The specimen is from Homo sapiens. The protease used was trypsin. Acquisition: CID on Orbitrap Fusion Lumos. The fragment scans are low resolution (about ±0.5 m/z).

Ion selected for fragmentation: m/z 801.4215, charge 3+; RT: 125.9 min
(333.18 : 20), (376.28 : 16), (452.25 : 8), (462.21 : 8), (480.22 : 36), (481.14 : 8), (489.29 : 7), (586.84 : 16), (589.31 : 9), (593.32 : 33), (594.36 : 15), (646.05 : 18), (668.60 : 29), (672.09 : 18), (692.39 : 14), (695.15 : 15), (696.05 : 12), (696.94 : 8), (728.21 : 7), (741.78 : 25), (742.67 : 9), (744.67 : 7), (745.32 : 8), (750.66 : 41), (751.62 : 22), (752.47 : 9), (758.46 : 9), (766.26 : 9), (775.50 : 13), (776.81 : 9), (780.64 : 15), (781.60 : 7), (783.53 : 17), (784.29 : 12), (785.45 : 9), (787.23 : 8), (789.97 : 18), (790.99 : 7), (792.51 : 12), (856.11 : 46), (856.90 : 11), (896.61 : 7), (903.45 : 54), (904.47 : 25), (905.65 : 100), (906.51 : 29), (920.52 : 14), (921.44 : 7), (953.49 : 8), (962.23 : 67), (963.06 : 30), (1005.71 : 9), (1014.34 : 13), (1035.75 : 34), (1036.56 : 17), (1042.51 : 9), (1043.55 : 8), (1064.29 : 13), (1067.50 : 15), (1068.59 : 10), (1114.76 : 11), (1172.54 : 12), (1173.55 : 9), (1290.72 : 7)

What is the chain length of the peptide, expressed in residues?
Its length is 19 residues.

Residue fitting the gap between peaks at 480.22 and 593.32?
Gap of 113.10 observed, consistent with residue mass 113.08 for leucine or isoleucine (L/I).

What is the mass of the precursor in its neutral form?
Applying (m/z − 1.00728) × 3 yields 2401.243 Da.

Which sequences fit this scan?
(+229.16)-ILGDM(+15.99)QPGDYFDLVLFGTR (0.99)

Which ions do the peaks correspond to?
y3 333.18, y4 480.22, y5 593.32, y6 692.39, y8 920.52, y9 1067.50, y13++ 750.66, b5 775.50, b6 903.45, b9 1172.54, b9++ 586.84, b10++ 668.60, b13++ 856.11, b14++ 905.65, b15++ 962.23, b16++ 1035.75, b17++ 1064.29, b18++ 1114.76, y4-H2O 462.21, b14-H2O++ 896.61, y4 isotope 481.14, y5 isotope 594.36, b6 isotope 904.47, y8 isotope 921.44, y9 isotope 1068.59, b9 isotope 1173.55